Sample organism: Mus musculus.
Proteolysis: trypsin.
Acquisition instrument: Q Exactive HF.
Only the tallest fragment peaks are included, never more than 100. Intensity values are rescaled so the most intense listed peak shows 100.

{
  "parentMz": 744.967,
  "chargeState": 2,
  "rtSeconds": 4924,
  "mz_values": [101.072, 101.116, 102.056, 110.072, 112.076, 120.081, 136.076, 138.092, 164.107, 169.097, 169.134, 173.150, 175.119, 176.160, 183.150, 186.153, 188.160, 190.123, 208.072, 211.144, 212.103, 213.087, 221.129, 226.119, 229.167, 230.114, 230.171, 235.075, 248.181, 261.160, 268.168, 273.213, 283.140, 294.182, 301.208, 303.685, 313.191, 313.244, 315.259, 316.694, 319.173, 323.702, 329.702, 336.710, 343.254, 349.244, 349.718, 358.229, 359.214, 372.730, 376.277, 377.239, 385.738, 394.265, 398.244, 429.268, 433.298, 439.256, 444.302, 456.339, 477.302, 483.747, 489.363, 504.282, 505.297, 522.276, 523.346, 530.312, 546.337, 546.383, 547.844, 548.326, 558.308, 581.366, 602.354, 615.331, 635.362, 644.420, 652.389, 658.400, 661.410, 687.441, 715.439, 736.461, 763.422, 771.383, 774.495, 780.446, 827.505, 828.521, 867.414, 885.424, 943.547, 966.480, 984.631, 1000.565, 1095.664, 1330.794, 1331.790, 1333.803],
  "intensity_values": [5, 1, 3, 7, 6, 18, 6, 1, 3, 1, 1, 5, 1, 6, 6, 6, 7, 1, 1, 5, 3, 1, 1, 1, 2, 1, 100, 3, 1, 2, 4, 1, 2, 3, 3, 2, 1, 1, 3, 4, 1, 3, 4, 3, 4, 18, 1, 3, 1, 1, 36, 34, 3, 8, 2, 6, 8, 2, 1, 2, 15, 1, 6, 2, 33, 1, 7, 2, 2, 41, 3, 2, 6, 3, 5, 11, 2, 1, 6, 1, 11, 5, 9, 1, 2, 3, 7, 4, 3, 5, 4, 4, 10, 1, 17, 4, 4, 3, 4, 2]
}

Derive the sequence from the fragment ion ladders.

The precursor ion at m/z 744.967 carries charge 2+, so its neutral mass is 1487.919 Da.

y ions: C-terminus first, starting mass water plus a proton (19.018):
y1 376.277: +357.259 = K(+229.16)
y2 489.363: +113.086 = L/I
y3 546.383: +57.020 = G
y4 661.410: +115.027 = D
y5 774.495: +113.085 = L/I
y7 984.631: +210.136 = a mass that would fit L/I + P
End of the y ladder to MH+: 504.30 = a mass that would fit F + Q, after taking off the terminal +229.16

b ions read from the N-terminal end; the starting point is a proton (1.007):
b1 377.239: +376.232 = F with the terminal +229.16
b2 505.297: +128.058 = Q
b3 602.354: +97.057 = P
b4 715.439: +113.085 = L/I
b5 828.521: +113.082 = L/I
b6 943.547: +115.026 = D
b7 1000.565: +57.018 = G
The last b ion falls 470.35 short of MH+ minus water, which corresponds to a mass that would fit K(+229.16) + L/I

Result: (+229.16)-FQPLLDGLK(+229.16), 1487.912 Da (calculated). The mass differences alone cannot distinguish L from I.

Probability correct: 0.99
Matched peaks:
  230.171 intact tag
  546.383 y3
  376.277 y1
  377.239 b1
  505.297 b2
  120.081 immonium F
  349.244 a1
  984.631 y7
  477.302 a2
  661.410 y4
  943.547 b6
  715.439 b4
  774.495 y5
  183.150 PL-CO internal
  489.363 y2
  211.144 PL internal
  101.072 immonium Q
  828.521 b5
  687.441 a4
  602.354 b3
  1000.565 b7
  1095.664 y8-NH3
  547.844 y8-H2O 2+
  439.256 PLLD internal
  226.119 QP internal